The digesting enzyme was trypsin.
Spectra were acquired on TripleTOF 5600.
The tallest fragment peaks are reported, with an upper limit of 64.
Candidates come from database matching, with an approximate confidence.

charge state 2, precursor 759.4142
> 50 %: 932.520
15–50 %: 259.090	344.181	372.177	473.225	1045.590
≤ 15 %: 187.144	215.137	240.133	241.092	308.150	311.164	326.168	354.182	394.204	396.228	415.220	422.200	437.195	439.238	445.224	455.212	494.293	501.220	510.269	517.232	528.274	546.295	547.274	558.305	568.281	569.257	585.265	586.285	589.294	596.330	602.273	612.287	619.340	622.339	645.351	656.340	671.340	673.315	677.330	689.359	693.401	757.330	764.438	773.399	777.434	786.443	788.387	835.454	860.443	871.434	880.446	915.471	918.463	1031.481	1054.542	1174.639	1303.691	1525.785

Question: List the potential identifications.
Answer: TLEELPAAAQAYIK
Match confidence: confident

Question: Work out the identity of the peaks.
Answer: a2 = 187.144; b2 = 215.137; internal PAA = 240.133; b3-18 = 326.168; b3 = 344.181; internal LEE = 372.177; b4-18 = 455.212; b4 = 473.225; y4 = 494.293; internal PAAAQA = 510.269; y6 = 693.401; y7 = 764.438; y8 = 835.454; y9 = 932.520; y10 = 1045.590; y11 = 1174.639; y12 = 1303.691

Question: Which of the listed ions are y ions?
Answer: y4, y6, y7, y8, y9, y10, y11 and y12.

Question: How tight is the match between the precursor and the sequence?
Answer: The computed m/z is 759.4141; the error is therefore +0.1 ppm.